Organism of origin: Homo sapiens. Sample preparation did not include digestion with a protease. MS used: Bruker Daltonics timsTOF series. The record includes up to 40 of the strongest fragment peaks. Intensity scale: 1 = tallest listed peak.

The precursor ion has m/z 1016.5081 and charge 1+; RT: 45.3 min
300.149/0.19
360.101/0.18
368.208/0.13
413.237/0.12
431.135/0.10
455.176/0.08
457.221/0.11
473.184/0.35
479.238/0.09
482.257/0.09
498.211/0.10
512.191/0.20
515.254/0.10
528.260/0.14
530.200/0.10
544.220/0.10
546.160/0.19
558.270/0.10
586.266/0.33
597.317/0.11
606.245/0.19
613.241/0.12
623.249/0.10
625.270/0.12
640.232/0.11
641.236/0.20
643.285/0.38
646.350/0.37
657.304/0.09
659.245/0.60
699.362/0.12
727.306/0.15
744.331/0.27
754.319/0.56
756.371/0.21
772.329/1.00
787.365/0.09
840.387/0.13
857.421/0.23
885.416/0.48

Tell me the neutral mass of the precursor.
(m/z − 1.00728) × 1 = 1015.501 Da.

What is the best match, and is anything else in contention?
{"GEILDDEIL": "99%"}

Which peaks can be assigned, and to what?
b3 300.15, b4 413.24, b5 528.26, b6 643.29, b7 772.33, b8 885.42, y5-H2O 586.27, y6-H2O 699.36, b6-H2O 625.27, b7-H2O 754.32, a7 744.33, a8 857.42, internal DDE 360.10, internal ILDD 457.22, internal LDDE 473.18

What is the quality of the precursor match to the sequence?
The expected m/z is 1016.5146, making the error -6.4 ppm.

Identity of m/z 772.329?
mz=772.329; ion=b7; description=the first 7 residues (GEILDDE), charge 1+

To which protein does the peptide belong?
Cullin-7 (CUL7, Q14999), residues 522 to 530.